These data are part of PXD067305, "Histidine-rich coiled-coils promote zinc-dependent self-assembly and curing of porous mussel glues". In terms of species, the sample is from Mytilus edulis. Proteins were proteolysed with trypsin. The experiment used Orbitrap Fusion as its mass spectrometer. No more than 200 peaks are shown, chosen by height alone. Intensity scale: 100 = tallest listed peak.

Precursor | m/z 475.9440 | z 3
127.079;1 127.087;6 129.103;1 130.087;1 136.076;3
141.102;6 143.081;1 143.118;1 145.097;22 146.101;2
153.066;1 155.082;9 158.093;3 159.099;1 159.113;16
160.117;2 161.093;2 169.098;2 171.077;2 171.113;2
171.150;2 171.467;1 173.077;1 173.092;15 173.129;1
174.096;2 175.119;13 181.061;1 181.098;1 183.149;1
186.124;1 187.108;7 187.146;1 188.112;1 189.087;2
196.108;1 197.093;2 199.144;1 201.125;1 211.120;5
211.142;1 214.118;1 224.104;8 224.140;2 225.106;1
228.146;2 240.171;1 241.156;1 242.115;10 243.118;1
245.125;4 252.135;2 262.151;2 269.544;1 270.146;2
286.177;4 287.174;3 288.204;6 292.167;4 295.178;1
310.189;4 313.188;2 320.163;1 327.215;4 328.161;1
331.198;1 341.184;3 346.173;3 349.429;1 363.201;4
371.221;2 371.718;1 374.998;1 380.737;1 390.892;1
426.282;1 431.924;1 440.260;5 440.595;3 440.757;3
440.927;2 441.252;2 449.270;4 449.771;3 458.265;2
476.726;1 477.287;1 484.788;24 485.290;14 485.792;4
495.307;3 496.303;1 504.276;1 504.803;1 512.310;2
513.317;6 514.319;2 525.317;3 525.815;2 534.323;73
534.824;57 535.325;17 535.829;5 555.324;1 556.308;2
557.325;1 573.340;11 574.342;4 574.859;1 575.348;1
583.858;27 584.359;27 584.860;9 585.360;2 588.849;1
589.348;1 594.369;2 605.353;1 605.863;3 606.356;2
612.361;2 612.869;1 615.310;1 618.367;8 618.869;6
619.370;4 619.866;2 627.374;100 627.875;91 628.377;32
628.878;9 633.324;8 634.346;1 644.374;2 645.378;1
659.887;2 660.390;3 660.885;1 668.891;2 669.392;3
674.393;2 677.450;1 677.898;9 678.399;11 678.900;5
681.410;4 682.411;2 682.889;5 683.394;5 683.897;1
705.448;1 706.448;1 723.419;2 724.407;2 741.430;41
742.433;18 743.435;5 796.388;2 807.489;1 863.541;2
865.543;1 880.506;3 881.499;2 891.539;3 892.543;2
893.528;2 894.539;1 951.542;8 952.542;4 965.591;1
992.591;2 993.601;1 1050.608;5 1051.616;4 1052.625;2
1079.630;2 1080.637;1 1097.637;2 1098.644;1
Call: ATSVVARPAPLTSR (confident, 99%)
Error: +0.1 ppm
Matched intensity: 81%
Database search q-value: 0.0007
Neutral mass: 1424.810 Da
Explained peaks: 141.102 internal-PA-CO, 143.118 internal-VA-CO, 145.097 a2, 146.101 a2+i, 155.082 b2-H2O, 158.093 y1-NH3, 159.113 internal-SV-CO, 160.117 internal-SV-CO+i, 161.093 internal-TS-CO, 169.098 internal-PA, 171.077 internal-TS-H2O, 171.113 internal-VA, 171.150 internal-VV-CO, 173.092 b2, 174.096 b2+i, 175.119 y1, 187.108 internal-SV, 188.112 internal-SV+i, 189.087 internal-TS, 199.144 internal-VV, 228.146 internal-AR, 242.115 b3-H2O, 243.118 b3-H2O+i, 245.125 y2-NH3, 262.151 y2, 286.177 internal-SVV, 287.174 y5^2, 327.215 internal-VAR, 341.184 b4-H2O, 346.173 y3-NH3, 363.201 y3, 371.221 y7^2, 426.282 internal-VVAR, 440.260 y8-H2O^2, 449.270 y8^2, 449.771 y8^2+i, 458.265 b5, 484.788 y9^2, 485.290 y9^2+i, 485.792 y9^2+2i, 525.317 y10-H2O^2, 525.815 y10-H2O^2+i, 534.323 y10^2, 534.824 y10^2+i, 535.325 y10^2+2i, 535.829 y10^2+3i, 555.324 y5-H2O, 556.308 y5-NH3, 573.340 y5, 574.342 y5+i, 575.348 y5+2i, 583.858 y11^2, 584.359 y11^2+i, 584.860 y11^2+2i, 585.360 y11^2+3i, 618.367 y12-H2O^2, 618.869 y12-H2O^2+i, 619.370 y12-H2O^2+2i, 627.374 y12^2, 627.875 y12^2+i, 628.377 y12^2+2i, 628.878 y12^2+3i, 644.374 y6, 645.378 y6+i, 668.891 y13-H2O^2, 669.392 y13-H2O^2+i, 677.898 y13^2, 678.399 y13^2+i, 678.900 y13^2+2i, 723.419 y7-H2O, 724.407 y7-NH3, 741.430 y7, 742.433 y7+i, 743.435 y7+2i, 880.506 y8-NH3, 951.542 y9-NH3, 952.542 y9-NH3+i, 1050.608 y10-NH3, 1051.616 y10-NH3+i, 1052.625 y10-NH3+2i